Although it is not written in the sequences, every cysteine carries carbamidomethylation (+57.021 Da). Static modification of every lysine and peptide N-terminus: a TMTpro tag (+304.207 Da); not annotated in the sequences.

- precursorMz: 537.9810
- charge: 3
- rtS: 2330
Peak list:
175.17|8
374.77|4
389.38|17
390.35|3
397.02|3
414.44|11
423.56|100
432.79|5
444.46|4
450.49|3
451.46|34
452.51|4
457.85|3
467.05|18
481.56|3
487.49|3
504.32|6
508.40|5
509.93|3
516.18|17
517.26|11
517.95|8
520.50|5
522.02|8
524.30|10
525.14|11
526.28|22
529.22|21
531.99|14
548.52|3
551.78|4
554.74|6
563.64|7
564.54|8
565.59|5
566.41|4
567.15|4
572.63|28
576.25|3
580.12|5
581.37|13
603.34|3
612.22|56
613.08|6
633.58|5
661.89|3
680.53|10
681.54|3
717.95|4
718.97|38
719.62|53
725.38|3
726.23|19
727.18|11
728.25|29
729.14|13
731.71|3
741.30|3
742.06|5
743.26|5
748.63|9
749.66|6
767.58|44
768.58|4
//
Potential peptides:
1) M[Oxidation]VESPPSLK (0.99)
Mods: oxidation on M1
Elemental formula: C59[13C]14H124N12[15N]4O21S
Theoretical neutral mass: 1610.9199 Da
Precursor error: +0.8 ppm
Cleavages seen: 5 of 8
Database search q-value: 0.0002
Neutral mass: 1610.921 Da
Fragment ions: 423.56: y(5)^2+, 767.58: b(4), 451.46: y(1), 572.63: b(8)-H2O^2+ or y(8)-NH3^2+, 467.05: y(6)^2+, 414.44: y(5)-H2O^2+, 525.14: b(7)^2+, 680.53: b(3), 748.63: y(4), 564.54: y(2), 749.66: y(4) 13C, 633.58: y(3)-H2O, 768.58: b(4) 13C, 681.54: b(3) 13C

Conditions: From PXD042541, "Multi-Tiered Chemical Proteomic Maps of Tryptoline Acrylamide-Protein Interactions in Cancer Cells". Taxon: Homo sapiens. Digestion enzyme: trypsin. Fragmentation was carried out by CID. Low-resolution MS/MS; allow 0.5 m/z on fragment masses.